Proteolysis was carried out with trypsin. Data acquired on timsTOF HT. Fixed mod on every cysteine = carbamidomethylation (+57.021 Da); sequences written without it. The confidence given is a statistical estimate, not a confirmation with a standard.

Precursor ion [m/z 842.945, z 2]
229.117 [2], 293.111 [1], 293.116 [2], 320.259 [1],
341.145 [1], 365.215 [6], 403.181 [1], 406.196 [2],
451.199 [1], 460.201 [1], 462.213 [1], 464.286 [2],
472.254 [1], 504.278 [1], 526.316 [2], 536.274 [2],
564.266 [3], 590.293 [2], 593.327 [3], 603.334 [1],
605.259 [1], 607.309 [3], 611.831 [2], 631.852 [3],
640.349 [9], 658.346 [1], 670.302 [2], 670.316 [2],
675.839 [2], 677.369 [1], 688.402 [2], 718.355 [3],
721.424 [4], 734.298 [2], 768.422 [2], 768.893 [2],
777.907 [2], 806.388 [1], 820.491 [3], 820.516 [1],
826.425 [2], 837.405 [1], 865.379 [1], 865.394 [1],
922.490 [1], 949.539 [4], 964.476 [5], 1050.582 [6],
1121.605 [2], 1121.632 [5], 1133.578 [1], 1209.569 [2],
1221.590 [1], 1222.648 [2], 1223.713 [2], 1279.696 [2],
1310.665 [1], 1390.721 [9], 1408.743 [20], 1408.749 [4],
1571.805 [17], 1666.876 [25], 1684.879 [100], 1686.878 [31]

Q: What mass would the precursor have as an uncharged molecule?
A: Applying (m/z − 1.00728) × 2 yields 1683.875 Da.

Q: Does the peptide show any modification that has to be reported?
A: Yes. On the peptide: deamidation on Q8.

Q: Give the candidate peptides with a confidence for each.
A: IYEGTATQ(+0.98)VKEVFAK
ID confidence: 99%

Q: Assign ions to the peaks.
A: {"y3": 365.215, "int(TATQ(+0.98))": 403.181, "b3": 406.196, "y4": 464.286, "int(KEVF)": 504.278, "a5": 536.274, "b5": 564.266, "y5": 593.327, "y11-NH3²⁺": 603.334, "y11²⁺": 611.831, "y12²⁺": 640.349, "y6": 721.424, "y7": 820.491, "b8": 865.394, "y8": 949.539, "b9": 964.476, "y9": 1050.582, "y10": 1121.632, "b11": 1221.590, "y11": 1222.648, "y12": 1279.696, "y13-H2O": 1390.721, "y13": 1408.743, "y14": 1571.805, "precursor": 1684.879}

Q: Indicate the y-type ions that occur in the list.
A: y3, y4, y5, y6, y7, y8, y9, y10, y11, y12, y13 and y14.

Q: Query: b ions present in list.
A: b3, b5, b8, b9 and b11.